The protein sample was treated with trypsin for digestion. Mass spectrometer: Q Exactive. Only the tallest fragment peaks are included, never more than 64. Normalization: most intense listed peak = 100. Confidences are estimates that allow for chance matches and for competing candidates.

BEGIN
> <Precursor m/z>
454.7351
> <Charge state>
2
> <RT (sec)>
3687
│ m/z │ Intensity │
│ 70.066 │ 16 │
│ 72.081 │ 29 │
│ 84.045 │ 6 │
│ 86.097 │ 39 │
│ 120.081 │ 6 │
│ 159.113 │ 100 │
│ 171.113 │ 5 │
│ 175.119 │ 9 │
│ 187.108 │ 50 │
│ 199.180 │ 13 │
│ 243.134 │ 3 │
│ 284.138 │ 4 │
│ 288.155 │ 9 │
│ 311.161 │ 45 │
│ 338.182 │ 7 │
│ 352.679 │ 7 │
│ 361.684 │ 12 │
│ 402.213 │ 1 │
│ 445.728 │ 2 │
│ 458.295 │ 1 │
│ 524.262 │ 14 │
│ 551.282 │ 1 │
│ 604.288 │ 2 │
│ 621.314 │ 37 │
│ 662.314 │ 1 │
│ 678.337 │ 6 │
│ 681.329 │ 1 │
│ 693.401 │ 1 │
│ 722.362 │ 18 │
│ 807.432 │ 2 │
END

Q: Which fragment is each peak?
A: 175.119 -> y1 | 338.182 -> y2 | 524.262 -> y3 | 621.314 -> y4 | 311.161 -> y4^2 | 722.362 -> y5 | 361.684 -> y5^2 | 187.108 -> b2 | 288.155 -> b3 | 604.288 -> y4-17 | 352.679 -> y5-18^2 | 402.213 -> y6-18^2 | 159.113 -> a2 | 445.728 -> parent-18^2 | 284.138 -> int(PW) | 70.066 -> immonium P | 72.081 -> immonium V

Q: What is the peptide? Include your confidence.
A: SVTPWYR (confidence 0.99)

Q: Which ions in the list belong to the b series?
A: b2 and b3.